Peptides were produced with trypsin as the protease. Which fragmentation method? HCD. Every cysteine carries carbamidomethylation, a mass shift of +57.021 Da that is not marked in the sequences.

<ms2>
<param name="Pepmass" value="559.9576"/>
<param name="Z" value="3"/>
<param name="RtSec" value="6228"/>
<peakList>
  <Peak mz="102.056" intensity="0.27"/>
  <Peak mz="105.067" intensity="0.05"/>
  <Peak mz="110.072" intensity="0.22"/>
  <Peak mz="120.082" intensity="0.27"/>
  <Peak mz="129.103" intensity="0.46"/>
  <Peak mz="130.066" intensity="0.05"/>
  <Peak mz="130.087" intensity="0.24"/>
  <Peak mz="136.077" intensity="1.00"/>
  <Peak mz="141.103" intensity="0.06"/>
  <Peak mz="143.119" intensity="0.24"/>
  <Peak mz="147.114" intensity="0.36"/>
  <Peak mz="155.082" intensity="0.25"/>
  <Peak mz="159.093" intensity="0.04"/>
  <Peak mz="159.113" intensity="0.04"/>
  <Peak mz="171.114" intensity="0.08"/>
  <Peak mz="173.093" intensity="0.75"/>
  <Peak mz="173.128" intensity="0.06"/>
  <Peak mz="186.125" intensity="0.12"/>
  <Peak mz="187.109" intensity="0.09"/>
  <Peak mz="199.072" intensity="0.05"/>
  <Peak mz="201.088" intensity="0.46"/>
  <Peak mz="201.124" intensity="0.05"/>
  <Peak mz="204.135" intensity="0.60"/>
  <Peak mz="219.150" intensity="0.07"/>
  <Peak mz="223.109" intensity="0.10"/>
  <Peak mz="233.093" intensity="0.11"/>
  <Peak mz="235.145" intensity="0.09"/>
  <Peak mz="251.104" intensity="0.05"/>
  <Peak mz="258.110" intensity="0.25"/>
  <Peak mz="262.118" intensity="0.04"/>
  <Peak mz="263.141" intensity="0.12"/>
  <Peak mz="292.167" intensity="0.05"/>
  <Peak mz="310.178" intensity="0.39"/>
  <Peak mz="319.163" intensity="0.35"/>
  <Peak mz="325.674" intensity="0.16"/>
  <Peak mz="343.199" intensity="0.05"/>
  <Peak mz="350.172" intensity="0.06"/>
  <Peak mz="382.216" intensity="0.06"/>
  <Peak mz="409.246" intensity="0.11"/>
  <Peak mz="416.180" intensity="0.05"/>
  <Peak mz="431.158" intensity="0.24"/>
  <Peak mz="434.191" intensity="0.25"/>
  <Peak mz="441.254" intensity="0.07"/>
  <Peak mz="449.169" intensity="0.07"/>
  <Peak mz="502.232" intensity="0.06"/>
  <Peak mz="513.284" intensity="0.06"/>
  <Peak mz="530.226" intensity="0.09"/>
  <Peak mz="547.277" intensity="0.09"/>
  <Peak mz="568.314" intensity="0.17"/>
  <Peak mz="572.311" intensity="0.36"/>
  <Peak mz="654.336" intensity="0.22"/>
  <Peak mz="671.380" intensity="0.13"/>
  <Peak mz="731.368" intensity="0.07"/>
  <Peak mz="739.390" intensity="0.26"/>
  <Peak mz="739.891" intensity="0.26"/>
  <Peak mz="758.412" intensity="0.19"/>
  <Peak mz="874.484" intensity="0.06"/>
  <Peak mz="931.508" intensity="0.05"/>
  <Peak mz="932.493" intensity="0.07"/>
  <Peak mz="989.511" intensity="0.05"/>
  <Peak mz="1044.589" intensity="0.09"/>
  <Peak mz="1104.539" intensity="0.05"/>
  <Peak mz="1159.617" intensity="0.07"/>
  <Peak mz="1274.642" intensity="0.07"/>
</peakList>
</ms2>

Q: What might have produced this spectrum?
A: AEGLGDGYRLVIN[+0.9840]DGK
Confidence: 0.99
Other candidates: none close

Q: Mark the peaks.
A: 136.077 (Y immonium) | 173.093 (a2) | 204.135 (y2) | 201.088 (b2) | 129.103 (y1-H2O) | 147.114 (y1) | 319.163 (y3) | 102.056 (E immonium) | 739.891 (y14++ isotope) | 739.390 (y14++) | 258.110 (b3) | 434.191 (y4) | 143.119 (int. GL-CO) | 130.087 (y1-NH3) | 654.336 (y12++) | 568.314 (y10++) | 186.125 (y2-H2O) | 547.277 (y5) | 187.109 (y2-NH3) | 171.114 (int. GL) | 416.180 (y4-H2O)

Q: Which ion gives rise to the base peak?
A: m/z 136.077, ion Y immonium, the immonium ion of tyrosine.